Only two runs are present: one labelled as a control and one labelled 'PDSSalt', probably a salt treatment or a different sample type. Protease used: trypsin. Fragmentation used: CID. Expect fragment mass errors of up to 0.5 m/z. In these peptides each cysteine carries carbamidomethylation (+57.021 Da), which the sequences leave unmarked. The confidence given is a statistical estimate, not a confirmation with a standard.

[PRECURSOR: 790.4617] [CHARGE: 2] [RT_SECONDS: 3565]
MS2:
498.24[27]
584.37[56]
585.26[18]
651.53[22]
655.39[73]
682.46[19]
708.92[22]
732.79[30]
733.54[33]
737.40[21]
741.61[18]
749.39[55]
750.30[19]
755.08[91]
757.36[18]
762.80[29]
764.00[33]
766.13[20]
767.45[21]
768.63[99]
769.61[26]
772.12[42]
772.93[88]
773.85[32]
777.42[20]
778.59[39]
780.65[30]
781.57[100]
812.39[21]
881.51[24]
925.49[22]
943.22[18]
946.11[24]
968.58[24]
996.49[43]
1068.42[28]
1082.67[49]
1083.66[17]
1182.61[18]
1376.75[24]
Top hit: AVNNVNSIIAPALVGK
Probability correct: 0.99
Also possible: none close
Chemical formula: C70H122N20O21 | Calculated monoisotopic mass: 1578.9093 Da | Precursor neutral mass: 1578.909 Da
Fragment ions:
498.24,b5
584.37,y6
585.26,y6 M+1
655.39,y7
755.08,y15^2+
768.63,y8
769.61,y8 M+1
781.57,parent-H2O^2+
812.39,b8
881.51,y9
925.49,b9
968.58,y10
996.49,b10
1082.67,y11
1083.66,y11 M+1
1376.75,b14